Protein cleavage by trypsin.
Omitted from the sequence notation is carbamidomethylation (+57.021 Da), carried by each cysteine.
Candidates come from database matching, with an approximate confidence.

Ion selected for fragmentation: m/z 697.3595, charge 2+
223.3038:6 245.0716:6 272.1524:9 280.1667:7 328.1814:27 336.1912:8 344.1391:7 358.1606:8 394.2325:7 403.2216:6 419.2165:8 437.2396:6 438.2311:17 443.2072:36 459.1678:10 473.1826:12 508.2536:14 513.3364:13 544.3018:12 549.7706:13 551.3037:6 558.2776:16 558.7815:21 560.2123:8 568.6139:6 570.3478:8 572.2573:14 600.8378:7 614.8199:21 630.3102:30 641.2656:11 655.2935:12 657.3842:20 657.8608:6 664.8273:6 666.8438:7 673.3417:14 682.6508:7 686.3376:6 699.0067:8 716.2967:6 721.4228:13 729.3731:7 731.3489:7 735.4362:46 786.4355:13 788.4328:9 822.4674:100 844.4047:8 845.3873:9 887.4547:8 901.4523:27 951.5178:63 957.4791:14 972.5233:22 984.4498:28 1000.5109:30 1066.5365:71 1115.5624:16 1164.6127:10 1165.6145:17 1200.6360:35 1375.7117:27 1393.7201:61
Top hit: IDVDESGKITGLF
Chance of being right: 99%
Elemental formula: C62H100N14O22
Precursor error: -6.6 ppm
Explained intensity: 53%
Bonds covered: 11 of 12
Measured neutral mass: 1392.704 Da
Order not fixed by the main ion series: I1-D2
Annotation:
y3: 336.1912
y4: 437.2396
y7: 735.4362
y8: 822.4674
y9: 951.5178
y10: 1066.5365
y11: 1165.6145
b3: 328.1814
b4: 443.2072
b5: 572.2573
b7: 716.2967
b8: 844.4047
b9: 957.4791
b11: 1115.5624
b11(2+): 558.2776
b12(2+): 614.8199
y8-NH3(2+): 403.2216
b6-H2O: 641.2656
b11-NH3(2+): 549.7706
precursor: 1393.7201
int. DVDE: 459.1678
b11(2+)+i: 558.7815